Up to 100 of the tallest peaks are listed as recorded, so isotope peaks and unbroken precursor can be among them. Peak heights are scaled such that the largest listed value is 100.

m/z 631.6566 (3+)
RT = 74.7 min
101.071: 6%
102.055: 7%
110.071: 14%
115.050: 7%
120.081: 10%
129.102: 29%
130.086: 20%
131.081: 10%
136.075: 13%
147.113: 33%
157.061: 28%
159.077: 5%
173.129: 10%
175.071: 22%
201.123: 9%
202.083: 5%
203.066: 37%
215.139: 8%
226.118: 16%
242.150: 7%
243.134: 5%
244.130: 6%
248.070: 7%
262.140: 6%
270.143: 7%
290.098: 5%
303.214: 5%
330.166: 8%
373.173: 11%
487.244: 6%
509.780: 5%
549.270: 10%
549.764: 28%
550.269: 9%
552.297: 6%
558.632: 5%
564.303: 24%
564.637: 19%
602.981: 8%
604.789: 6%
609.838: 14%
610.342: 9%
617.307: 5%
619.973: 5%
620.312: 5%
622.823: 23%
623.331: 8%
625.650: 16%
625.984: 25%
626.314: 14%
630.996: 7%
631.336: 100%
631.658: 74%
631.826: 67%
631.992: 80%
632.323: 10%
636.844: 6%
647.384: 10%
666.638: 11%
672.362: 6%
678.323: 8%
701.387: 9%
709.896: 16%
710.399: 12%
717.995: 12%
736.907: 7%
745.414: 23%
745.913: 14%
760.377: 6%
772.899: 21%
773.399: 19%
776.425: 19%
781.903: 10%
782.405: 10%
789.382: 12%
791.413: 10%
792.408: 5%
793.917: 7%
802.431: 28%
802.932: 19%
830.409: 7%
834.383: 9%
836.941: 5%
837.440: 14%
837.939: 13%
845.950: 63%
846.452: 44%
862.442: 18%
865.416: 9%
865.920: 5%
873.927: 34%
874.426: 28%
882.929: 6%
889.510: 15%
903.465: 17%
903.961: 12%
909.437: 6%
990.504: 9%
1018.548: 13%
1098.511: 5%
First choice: SDSNASFLRAARAGNLDK, strong
Matched intensity: 51%; Backbone bonds with an ion: 7 of 17; Protein: Ankyrin-2 (ANK2, Q01484); Order not shown by the fragments: S6-L16
Fragment assignments:
631.992 → p 3+ M+1
631.658 → p 3+
845.950 → y16 2+
846.452 → y16 2+ M+1
203.066 → b2
873.927 → b17 2+
147.113 → y1
129.102 → y1-H2O
874.426 → b17 2+ M+1
802.431 → y15 2+
625.984 → p-NH3 3+
564.303 → y16 3+
745.414 → y14 2+
175.071 → a2
130.086 → y1-NH3
564.637 → y16 3+ M+1
802.932 → y15 2+ M+1
903.465 → y17 2+
625.650 → p-H2O 3+
709.896 → y13 2+
626.314 → p-NH3 3+ M+1
837.440 → y16-NH3 2+
745.913 → y14 2+ M+1
837.939 → y16-NH3 2+ M+1
903.961 → y17 2+ M+1
710.399 → y13 2+ M+1
632.323 → p 3+ M+2
120.081 → immonium F
865.416 → b17-NH3 2+
701.387 → y13-NH3 2+
793.917 → y15-NH3 2+
736.907 → y14-NH3 2+
262.140 → y2
244.130 → y2-H2O
290.098 → b3
865.920 → b17-NH3 2+ M+1
836.941 → y16-H2O 2+

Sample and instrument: organism=Homo sapiens. Sample conditions: material: brain; extract: sarkosyl-insoluble fraction; method: label-free LC-MS/MS, Q Exactive Plus. Cleavage enzyme: trypsin. Fragmentation type: HCD.